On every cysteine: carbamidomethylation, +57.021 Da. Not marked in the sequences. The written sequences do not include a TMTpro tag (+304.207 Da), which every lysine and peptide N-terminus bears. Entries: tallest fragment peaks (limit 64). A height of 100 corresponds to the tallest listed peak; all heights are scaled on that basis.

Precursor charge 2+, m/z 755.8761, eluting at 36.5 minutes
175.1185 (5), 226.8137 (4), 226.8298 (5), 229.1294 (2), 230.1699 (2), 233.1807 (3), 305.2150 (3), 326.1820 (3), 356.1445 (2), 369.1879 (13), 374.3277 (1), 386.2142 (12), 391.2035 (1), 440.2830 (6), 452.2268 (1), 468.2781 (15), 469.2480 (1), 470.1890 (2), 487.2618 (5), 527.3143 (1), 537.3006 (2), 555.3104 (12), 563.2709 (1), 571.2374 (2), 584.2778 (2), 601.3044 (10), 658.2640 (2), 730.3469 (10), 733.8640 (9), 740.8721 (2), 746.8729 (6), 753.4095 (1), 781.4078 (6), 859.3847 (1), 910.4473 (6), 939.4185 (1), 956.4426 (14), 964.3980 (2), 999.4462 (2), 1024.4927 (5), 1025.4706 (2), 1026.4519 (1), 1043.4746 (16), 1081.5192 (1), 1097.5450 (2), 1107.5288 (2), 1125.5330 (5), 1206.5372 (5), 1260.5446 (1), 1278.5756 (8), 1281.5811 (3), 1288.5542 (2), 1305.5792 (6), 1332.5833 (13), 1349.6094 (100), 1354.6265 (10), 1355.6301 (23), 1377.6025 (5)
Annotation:
175.1185 y1+
386.2142 y4+
487.2618 y5+
601.3044 y6+
730.3469 y7+
859.3847 y8+
956.4426 y9+
1043.4746 y10+
468.2781 b1+
555.3104 b2+
781.4078 b4+
910.4473 b5+
1024.4927 b6+
1125.5330 b7+
369.1879 y4-NH3+
469.2480 y5-H2O+
584.2778 y6-NH3+
939.4185 y9-NH3+
1025.4706 y10-H2O+
1026.4519 y10-NH3+
537.3006 b2-H2O+
1107.5288 b7-H2O+
440.2830 a1+
527.3143 a2+
753.4095 a4+
1097.5450 a7+
746.8729 parent-H2O++
356.1445 internal PEE
470.1890 internal PEEN
571.2374 internal PEENT
305.2150 tag ion
Best match: YSPEENTPGGR
Confidence: 99%
PTMs: only the fixed ones | Monoisotopic mass: 1509.7384 Da | Precursor error: -0.5 ppm | Share of listed intensity explained: 44% | From protein: Ribosomal protein uS12 methylthiotransferase RimO (rimO, Q6MGT1) | Species: Bdellovibrio bacteriovorus | Observed mass: 1509.738 Da | Order not fixed by the main ion series: P8-G10

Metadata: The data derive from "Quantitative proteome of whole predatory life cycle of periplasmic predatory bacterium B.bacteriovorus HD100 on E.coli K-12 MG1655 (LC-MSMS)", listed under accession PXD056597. The biological source of the sample is Bdellovibrio bacteriovorus HD100. The sample: strain: HD100 and K-12 MG1655; material: cell pellet; genotype: wild type; medium: Ca/HEPES buffer. The sample was digested using trypsin. The experiment used Orbitrap Fusion Lumos as its mass spectrometer.